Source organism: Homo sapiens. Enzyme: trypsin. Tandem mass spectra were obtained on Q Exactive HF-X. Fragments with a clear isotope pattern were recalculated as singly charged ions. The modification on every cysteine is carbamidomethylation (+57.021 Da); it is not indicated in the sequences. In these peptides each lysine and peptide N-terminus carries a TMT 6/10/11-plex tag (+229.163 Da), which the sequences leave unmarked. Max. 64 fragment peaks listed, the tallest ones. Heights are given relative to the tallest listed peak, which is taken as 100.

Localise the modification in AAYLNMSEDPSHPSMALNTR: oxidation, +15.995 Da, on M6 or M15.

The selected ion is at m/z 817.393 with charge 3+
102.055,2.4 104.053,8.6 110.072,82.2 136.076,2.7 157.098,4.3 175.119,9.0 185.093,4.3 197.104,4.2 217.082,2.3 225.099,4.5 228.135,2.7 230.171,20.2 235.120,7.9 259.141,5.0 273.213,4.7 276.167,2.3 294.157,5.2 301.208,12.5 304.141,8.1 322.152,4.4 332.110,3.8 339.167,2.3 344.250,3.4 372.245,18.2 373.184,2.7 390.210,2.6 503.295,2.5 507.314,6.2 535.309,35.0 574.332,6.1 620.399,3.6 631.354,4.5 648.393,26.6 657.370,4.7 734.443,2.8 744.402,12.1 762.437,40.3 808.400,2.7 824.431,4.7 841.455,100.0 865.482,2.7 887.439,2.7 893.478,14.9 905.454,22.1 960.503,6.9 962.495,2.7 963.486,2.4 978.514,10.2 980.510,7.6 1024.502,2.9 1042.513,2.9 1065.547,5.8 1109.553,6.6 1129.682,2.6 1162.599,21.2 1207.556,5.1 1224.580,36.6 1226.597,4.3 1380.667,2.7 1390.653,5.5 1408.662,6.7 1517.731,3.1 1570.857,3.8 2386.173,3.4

The peptide is AAYLNMSEDPSHPSM(+15.99)ALNTR; the site is M15. Looking at b6+ at 893.478, y8+ at 905.454 and b9+ at 1224.580, the match is with M15, not with M6.

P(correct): 0.99
Ion assignments: y1+ 175.119, y2+ 276.167, y3+ 390.210, y4+ 503.295, y5+ 574.332, y7+ 808.400, y8+ 905.454, y9+ 1042.513, y11+ 1226.597, b1+ 301.208, b2+ 372.245, b3+ 535.309, b4+ 648.393, b5+ 762.437, b6+ 893.478, b7+ 980.510, b8+ 1109.553, b9+ 1224.580, b11+ 1408.662, y2-NH3+ 259.141, y3-NH3+ 373.184, y6-CH4SO+ 657.370, y7-CH4SO+ 744.402, y8-CH4SO+ 841.455, y8-H2O+ 887.439, y9-CH4SO+ 978.514, y9-H2O+ 1024.502, y10-CH4SO+ 1065.547, y11-CH4SO+ 1162.599, b7-H2O+ 962.495, b7-NH3+ 963.486, b9-NH3+ 1207.556, b11-H2O+ 1390.653, a1+ 273.213, a2+ 344.250, a3+ 507.314, a4+ 620.399, a5+ 734.443, a6+ 865.482, a11+ 1380.667, internal-PS-CO 157.098, internal-PS 185.093, internal-SH-CO 197.104, internal-SE 217.082, internal-SH 225.099, internal-LN 228.135, internal-HP 235.120, internal-PSH-H2O 304.141, internal-PSH 322.152, internal-SED 332.110, imm(E) 102.055, imm(M) 104.053, imm(H) 110.072, imm(Y) 136.076, tag ion 230.171